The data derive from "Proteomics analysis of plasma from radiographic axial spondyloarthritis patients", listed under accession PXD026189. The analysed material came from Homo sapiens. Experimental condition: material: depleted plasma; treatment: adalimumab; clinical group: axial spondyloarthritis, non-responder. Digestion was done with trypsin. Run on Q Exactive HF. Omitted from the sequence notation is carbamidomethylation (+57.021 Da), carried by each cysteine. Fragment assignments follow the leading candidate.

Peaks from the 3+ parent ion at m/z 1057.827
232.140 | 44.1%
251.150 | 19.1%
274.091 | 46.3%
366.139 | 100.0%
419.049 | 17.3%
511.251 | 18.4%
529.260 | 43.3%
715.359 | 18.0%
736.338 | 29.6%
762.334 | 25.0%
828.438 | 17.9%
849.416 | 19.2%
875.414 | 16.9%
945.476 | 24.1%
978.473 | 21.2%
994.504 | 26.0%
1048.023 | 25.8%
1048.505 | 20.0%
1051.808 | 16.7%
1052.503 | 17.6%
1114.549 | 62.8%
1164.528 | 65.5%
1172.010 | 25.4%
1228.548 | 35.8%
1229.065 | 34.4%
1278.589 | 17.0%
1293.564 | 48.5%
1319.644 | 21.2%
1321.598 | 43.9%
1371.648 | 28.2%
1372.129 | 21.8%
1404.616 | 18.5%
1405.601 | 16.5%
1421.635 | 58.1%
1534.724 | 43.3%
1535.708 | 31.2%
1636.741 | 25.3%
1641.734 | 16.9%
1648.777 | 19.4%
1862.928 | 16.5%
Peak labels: y10+ at 1164.528, y12+ at 1421.635, y11+ at 1293.564, y2+ at 232.140, y22++ at 1321.598, b5+ at 529.260, y13+ at 1534.724, y20++ at 1228.548, y6+ at 736.338, y19++ at 1172.010, b14+ at 1636.741, b13++ at 762.334, y8+ at 978.473, y7+ at 849.416, y12-NH3+ at 1404.616, b5-H2O+ at 511.251, b7+ at 715.359, b8+ at 828.438, b15++ at 875.414, parent-NH3+++ at 1051.808
Peptide: DGEKVSVLCQEN[Deamidated]YLIQEGEEITCKDGR picked at isotope +1 (60%); DGEKVSVLCQ[Deamidated]ENYLIQEGEEITCKDGR picked at isotope +1 (25%)
Species: Homo sapiens
Observed mass: 3170.459 Da (M+1 peak)